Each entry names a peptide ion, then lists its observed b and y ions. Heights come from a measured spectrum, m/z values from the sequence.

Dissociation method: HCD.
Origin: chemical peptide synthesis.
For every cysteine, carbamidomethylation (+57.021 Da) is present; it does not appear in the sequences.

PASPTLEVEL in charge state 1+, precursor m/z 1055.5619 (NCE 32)
[169.097,26.3] b2 / [256.129,96.5] b3
[261.145,8.2] y2 / [353.182,10.3] b4
[454.230,47.9] b5 / [567.314,46.5] b6
[696.356,100.0] b7 / [795.425,35.3] b8
[800.440,9.9] y7 / [924.467,12.4] b9

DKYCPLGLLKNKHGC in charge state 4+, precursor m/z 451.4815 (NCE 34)
[179.048,16.8] y1 / [236.070,20.5] y2
[244.129,11.4] b2 / [284.115,4.4] b4 2+
[286.153,1.1] y7 3+ / [323.848,0.7] y8 3+
[332.642,1.8] b5 2+ / [342.855,1.3] y9 3+
[372.185,12.8] y6 2+ / [373.129,36.0] y3
[380.550,0.8] y10 3+ / [389.184,13.5] b6 2+
[407.193,11.6] b3 / [412.901,4.9] y11 3+
[428.727,30.7] y7 2+ / [485.269,9.0] y8 2+
[501.224,8.0] y4 / [513.779,100.0] y9 2+
[567.223,59.4] b4 / [570.321,22.7] y10 2+
[615.267,27.6] y5 / [618.848,14.5] y11 2+
[664.276,16.4] b5 / [743.362,27.1] y6
[834.381,1.0] b7 / [856.446,12.9] y7
[969.530,0.9] y8 / [1026.551,3.2] y9

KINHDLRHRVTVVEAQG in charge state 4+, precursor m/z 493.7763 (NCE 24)
[204.098,2.6] y2 / [490.620,2.4] b12 3+
[523.643,9.7] b13 3+ / [566.657,57.0] b14 3+
[590.336,100.0] b15 3+ / [608.315,9.6] b5
[633.022,7.9] b16 3+ / [735.426,1.1] b12 2+
[784.960,1.5] b13 2+ / [849.482,9.8] b14 2+
[885.000,1.7] b15 2+

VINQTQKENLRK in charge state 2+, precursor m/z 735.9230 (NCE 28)
[213.160,15.0] b2 / [303.214,5.9] y2
[327.203,4.5] b3 / [416.298,3.0] y3
[455.261,4.9] b4 / [530.341,12.3] y4
[556.309,5.7] b5 / [572.825,9.3] y9 2+
[629.847,100.0] y10 2+ / [659.383,13.9] y5
[662.870,25.4] b11 2+ / [686.389,27.1] y11 2+
[787.478,11.8] y6 / [915.537,19.7] y7
[941.505,5.7] b8 / [1016.585,26.1] y8
[1055.548,3.4] b9 / [1144.643,10.7] y9
[1168.632,3.5] b10 / [1258.686,19.8] y10

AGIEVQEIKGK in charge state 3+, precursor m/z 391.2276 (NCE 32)
[129.066,38.3] b2 / [147.113,27.0] y1
[204.134,69.5] y2 / [242.150,14.7] b3
[332.229,100.0] y3 / [351.711,7.3] y6 2+
[371.193,24.2] b4 / [401.245,19.4] y7 2+
[445.313,56.0] y4 / [465.766,17.7] y8 2+
[470.261,12.3] b5 / [522.308,6.1] y9 2+
[574.356,71.7] y5 / [702.414,73.8] y6
[801.483,49.4] y7 / [930.525,44.1] y8

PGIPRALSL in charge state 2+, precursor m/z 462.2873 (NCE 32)
[132.102,7.7] y1 / [155.081,81.7] b2
[219.134,9.3] y2 / [261.163,1.1] b5 2+
[268.166,11.6] b3 / [280.182,0.2] y5 2+
[296.682,1.7] b6 2+ / [328.708,1.1] y6 2+
[332.218,0.2] y3 / [353.224,3.7] b7 2+
[365.218,0.4] b4 / [385.250,0.6] y7 2+
[396.740,2.9] b8 2+ / [403.255,0.1] y4
[521.319,1.0] b5 / [559.356,2.2] y5
[592.357,3.7] b6 / [656.409,100.0] y6
[705.441,6.0] b7 / [769.493,9.1] y7
[792.473,3.7] b8 / [826.515,44.4] y8

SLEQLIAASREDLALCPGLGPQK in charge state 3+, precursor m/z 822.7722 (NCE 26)
[147.113,2.7] y1 / [201.123,27.5] b2
[330.166,12.3] b3 / [348.706,8.6] y7 2+
[372.224,7.4] y3 / [428.721,13.9] y8 2+
[429.246,15.5] y4 / [458.225,16.5] b4
[485.263,2.6] y9 2+ / [520.781,1.5] y10 2+
[535.304,2.3] b10 2+ / [542.330,2.9] y5
[571.309,32.2] b5 / [577.324,1.5] y11 2+
[599.351,5.6] y6 / [657.338,11.2] b12 2+
[684.393,11.3] b6 / [696.404,78.5] y7
[713.880,12.6] b13 2+ / [749.399,18.0] b14 2+
[755.430,7.1] b7 / [777.409,6.9] y14 2+
[805.941,3.5] b15 2+ / [820.925,23.2] y15 2+
[826.467,3.3] b8 / [856.435,82.4] y8
[856.443,82.4] y16 2+ / [885.956,1.5] b16 2+
[891.962,95.5] y17 2+ / [913.499,1.7] b9
[948.504,100.0] y18 2+ / [969.519,23.2] y9
[1005.046,43.0] y19 2+ / [1040.556,19.7] y10
[1069.075,27.1] y20 2+ / [1096.573,1.0] b21 2+
[1133.597,24.7] y21 2+ / [1153.640,4.7] y11
[1198.643,1.4] b11 / [1268.667,1.8] y12
[1313.670,8.7] b12 / [1397.709,1.2] y13
[1426.754,4.5] b13 / [1497.791,9.7] b14
[1610.875,5.8] b15 / [1770.906,1.2] b16

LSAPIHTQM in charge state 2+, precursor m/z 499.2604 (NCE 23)
[150.058,12.3] y1 / [201.123,56.7] b2
[272.160,6.8] b3 / [278.117,1.7] y2
[360.706,0.5] b7 2+ / [363.684,26.0] y6 2+
[369.213,2.5] b4 / [379.165,3.6] y3
[399.202,45.8] y7 2+ / [424.735,11.5] b8 2+
[442.718,5.4] y8 2+ / [516.224,10.4] y4
[619.356,2.8] b6 / [629.308,3.6] y5
[720.404,1.9] b7 / [726.360,100.0] y6
[797.397,78.8] y7 / [848.462,8.4] b8
[884.429,55.9] y8

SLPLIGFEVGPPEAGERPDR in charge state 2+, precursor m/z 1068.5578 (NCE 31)
[175.119,84.8] y1 / [201.123,13.5] b2
[298.176,19.2] b3 / [387.199,24.0] y3
[411.260,25.0] b4 / [524.344,8.9] b5
[543.300,15.2] y4 / [581.366,6.8] b6
[590.789,11.1] y11 2+ / [640.323,36.0] y12 2+
[704.844,7.4] y13 2+ / [778.379,11.3] y14 2+
[800.401,15.3] y7 / [806.889,14.8] y15 2+
[863.431,21.4] y16 2+ / [968.500,100.0] y18 2+
[1123.549,11.7] y10 / [1180.571,13.8] y11
[1279.639,13.7] y12 / [1612.771,12.9] y15
[1749.917,8.2] b17 / [1961.997,27.3] b19

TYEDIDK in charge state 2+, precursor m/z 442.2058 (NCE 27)
[147.113,7.1] y1 / [262.140,17.7] y2
[265.118,17.9] b2 / [375.224,13.2] y3
[391.682,7.7] y6 2+ / [394.161,1.2] b3
[490.251,17.4] y4 / [509.188,1.6] b4
[619.293,100.0] y5 / [622.272,0.1] b5
[737.299,0.3] b6 / [782.357,30.6] y6

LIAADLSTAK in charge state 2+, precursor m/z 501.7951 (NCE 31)
[147.113,4.2] y1 / [218.150,1.8] y2
[227.175,27.0] b2 / [298.213,8.1] b3
[319.198,3.1] y3 / [406.230,5.0] y4
[445.253,1.9] y9 2+ / [519.314,6.4] y5
[634.341,7.3] y6 / [705.378,16.1] y7
[776.415,100.0] y8 / [889.499,6.1] y9

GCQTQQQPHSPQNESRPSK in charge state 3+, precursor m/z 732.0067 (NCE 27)
[218.059,39.6] b2 / [331.198,8.1] y3
[346.118,21.4] b3 / [447.166,19.7] b4
[521.767,8.7] y9 2+ / [565.283,7.2] y10 2+
[633.813,10.5] y11 2+ / [682.339,85.7] y12 2+
[746.369,15.9] y13 2+ / [810.398,39.4] y14 2+
[831.341,12.7] b7 / [874.427,42.1] y15 2+
[924.951,100.0] y16 2+ / [988.980,70.2] y17 2+
[1042.528,13.6] y9